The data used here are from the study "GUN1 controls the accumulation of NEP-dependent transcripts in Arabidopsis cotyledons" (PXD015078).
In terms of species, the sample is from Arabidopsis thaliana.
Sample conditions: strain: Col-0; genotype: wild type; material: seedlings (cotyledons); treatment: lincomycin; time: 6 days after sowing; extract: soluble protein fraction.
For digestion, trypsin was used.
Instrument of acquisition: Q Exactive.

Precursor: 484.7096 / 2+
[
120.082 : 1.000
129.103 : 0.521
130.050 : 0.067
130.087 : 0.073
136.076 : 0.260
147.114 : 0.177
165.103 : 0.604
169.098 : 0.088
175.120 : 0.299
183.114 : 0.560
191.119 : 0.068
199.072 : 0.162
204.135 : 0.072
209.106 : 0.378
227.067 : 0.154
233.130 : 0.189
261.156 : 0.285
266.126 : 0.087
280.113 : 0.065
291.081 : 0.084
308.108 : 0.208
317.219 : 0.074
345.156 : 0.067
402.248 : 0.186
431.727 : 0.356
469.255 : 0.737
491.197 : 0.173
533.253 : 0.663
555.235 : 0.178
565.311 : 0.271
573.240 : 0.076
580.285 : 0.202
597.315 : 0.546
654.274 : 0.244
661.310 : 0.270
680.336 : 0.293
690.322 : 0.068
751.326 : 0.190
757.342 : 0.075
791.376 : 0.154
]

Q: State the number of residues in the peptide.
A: Length: 7 residues.

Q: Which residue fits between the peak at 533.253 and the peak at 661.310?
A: A difference of 128.057 is observed; it matches glutamine (Q), residue mass 128.059.

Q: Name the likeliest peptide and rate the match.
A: FC[+57.0215]QPNM[+15.9949]R - very likely, 95%

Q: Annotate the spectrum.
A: 175.120 = y1 +R, 533.253 = y4 +PNM[+15.9949], 661.310 = y5 +Q, 308.108 = b2 +FC[+57.0215], 469.255 = y4-CH4SO, 757.342 = y6-CH4SO, 280.113 = a2, 120.082 = imm. F

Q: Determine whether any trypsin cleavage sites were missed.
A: No site was missed.

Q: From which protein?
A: UDP-glucuronic acid decarboxylase 3 (UXS3, Q9FIE8), residues 25 to 31.

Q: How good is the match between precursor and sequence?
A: We calculate m/z 484.7075, so the error is +4.4 ppm.

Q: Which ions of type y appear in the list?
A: y1, y4 and y5.